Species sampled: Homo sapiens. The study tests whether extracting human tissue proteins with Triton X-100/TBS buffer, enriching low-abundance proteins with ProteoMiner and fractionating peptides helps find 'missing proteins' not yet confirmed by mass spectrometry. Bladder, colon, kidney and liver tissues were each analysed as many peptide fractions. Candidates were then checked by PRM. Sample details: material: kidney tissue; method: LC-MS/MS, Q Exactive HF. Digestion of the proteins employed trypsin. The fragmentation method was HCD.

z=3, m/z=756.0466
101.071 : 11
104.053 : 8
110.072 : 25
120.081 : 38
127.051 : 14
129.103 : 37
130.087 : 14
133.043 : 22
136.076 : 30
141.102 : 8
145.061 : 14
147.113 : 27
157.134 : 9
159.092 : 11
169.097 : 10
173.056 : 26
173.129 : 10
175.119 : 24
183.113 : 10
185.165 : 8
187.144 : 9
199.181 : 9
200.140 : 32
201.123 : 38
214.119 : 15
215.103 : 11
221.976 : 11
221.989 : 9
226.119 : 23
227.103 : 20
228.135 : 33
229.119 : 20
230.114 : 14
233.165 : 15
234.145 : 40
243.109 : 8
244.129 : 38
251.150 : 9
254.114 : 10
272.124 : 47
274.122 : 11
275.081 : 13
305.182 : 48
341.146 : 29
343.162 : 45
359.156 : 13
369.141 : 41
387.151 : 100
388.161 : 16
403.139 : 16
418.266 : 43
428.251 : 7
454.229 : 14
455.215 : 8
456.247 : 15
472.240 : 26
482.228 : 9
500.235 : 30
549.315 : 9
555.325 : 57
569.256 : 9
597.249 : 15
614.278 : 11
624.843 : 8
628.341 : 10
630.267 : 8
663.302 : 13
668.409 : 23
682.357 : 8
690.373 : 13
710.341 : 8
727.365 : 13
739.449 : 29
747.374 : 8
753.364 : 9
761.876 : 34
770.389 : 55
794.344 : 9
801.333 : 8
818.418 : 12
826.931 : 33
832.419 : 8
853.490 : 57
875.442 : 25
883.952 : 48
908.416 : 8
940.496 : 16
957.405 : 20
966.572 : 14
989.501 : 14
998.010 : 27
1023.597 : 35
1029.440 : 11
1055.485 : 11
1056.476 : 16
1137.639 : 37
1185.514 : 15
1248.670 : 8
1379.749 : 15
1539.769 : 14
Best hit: N(deam)GVDINIC(cam)NQNGLNALHLASK
Probability correct: 0.99
Competing matches: none found
Modifications: deamidation on N1 and carbamidomethylation on C8
Precursor neutral mass: 2265.118 Da
Ions assigned:
387.151: b4
853.490: y8
555.325: y5
770.389: y14 2+
305.182: y3
883.952: y16 2+
272.124: b3
343.162: int(DIN)
418.266: y4
369.141: b4-H2O
234.145: y2
244.129: a3
201.123: y4-NH3 2+
129.103: y1-H2O
1137.639: y11
1023.597: y10
761.876: y14-NH3 2+
826.931: y15 2+
228.135: int(IN)
200.140: int(IN-CO)
500.235: b5
739.449: y7
998.010: y18 2+
147.113: y1
173.056: b2
472.240: a5
875.442: y16-NH3 2+
110.072: immonium H
668.409: y6
133.043: immonium C(cam)
229.119: int(DI)
940.496: y17 2+
403.139: int(C(cam)NQ)
456.247: int(DINI)
597.249: b6-NH3
1379.749: y13
1539.769: y14
130.087: y1-NH3
989.501: y18-NH3 2+
966.572: y9
145.061: a2
690.373: y13 2+
727.365: b7
359.156: a4
275.081: int(C(cam)N)
818.418: y15-NH3 2+
101.071: immonium Q
614.278: b6
215.103: int(VD)
274.122: int(IC(cam))
254.114: b3-H2O
482.228: b5-H2O
251.150: int(LH)
624.843: y12-NH3 2+
1248.670: y12-NH3
710.341: b7-NH3
243.109: int(NQ)